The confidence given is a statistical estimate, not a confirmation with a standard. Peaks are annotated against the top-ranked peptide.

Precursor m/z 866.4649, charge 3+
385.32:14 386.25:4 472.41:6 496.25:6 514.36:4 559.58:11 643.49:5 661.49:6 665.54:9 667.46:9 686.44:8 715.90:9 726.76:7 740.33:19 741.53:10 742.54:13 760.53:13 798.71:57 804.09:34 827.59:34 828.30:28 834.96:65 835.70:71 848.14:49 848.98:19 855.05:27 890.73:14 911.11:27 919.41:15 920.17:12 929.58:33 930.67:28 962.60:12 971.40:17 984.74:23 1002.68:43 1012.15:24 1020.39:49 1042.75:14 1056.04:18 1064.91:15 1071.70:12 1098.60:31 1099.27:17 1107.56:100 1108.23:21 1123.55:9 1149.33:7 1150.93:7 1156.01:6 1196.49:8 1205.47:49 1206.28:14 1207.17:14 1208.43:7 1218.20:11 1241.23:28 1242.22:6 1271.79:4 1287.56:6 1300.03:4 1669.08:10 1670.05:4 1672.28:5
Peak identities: y21 2+ or b21 2+ 1107.56, b15 2+ 834.96, y16 2+ 798.71, b23 2+ 1205.47, b19 2+ 1020.39, b9 1002.68, y10 929.58, y17 2+ 855.05, b9-H2O 984.74, y18 2+ 919.41, y23 2+ 1207.17, y4 or b4 385.32, y20 2+ 1042.75, b7-H2O 742.54, b7 760.53, a10 1071.70, y6 559.58, b15 1669.08, y22 2+ 1150.93, b22 2+ 1156.01, b6 661.49, y5 472.41, b5-H2O 496.25, b6-H2O 643.49, b5 514.36, b15 M+1 1670.05
Sequence: AILSEFVEIPAENRVPSSVSSPVAV [99%]
Mods: none
Formula: C116H189N29O38
Precursor mass error: -0.8 ppm
Cleavages seen: 12 of 24
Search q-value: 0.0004
Protein match: AAA+ ATPase domain-containing protein (POPTR_002G215100, U5GM71)
Order not fixed by the main ion series: A1-I2, S4-E5, P10-V15, P16-V19, S21-P22, A24-V25

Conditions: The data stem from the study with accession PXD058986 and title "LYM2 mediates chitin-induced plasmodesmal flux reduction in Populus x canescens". Organism(s): Populus tremula x Populus alba. Digest: trypsin. Instrument = LTQ Orbitrap Velos. Expect fragment mass errors of up to 0.5 m/z.